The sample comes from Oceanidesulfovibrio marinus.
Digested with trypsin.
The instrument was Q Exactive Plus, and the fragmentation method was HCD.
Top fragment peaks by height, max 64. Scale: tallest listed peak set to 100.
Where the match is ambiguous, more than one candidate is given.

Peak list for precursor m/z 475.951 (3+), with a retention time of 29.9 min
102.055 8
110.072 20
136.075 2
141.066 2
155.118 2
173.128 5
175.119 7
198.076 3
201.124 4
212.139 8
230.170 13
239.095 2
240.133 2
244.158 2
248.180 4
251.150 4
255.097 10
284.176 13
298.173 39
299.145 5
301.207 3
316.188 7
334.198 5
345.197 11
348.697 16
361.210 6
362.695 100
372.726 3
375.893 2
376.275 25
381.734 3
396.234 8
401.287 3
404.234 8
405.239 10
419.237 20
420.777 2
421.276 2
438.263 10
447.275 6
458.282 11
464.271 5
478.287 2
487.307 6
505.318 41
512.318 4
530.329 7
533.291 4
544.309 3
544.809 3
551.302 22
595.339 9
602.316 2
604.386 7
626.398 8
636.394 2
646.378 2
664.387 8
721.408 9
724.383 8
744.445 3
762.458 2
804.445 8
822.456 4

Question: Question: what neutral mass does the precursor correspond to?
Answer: That works out to 1424.831 Da: (m/z − 1.00728) × 3.

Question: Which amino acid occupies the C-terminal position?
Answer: K, that is, lysine.

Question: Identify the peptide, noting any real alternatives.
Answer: (tmt)-AYSIGTVEK(tmt)
Conf.: confident, 99%

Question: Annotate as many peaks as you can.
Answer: 376.275 [y1 +K(tmt)], 505.318 [y2 +E], 604.386 [y3 +V], 762.458 [y5 +GT], 381.734 [y5++], 301.207 [b1 +(tmt)-A], 464.271 [b2 +Y], 551.302 [b3 +S], 664.387 [b4 +I], 721.408 [b5 +G], 822.456 [b6 +T], 487.307 [y2-H2O], 244.158 [y2-H2O++], 744.445 [y5-H2O], 372.726 [y5-H2O++], 533.291 [b3-H2O], 646.378 [b4-H2O], 804.445 [b6-H2O], 636.394 [a4], 102.055 [imm E], 136.075 [imm Y], 230.170 [whole tag]

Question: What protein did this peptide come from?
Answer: Phosphoribosylformylglycinamidine cyclo-ligase (purM, A0A6P1ZDC3), residues 328 to 336.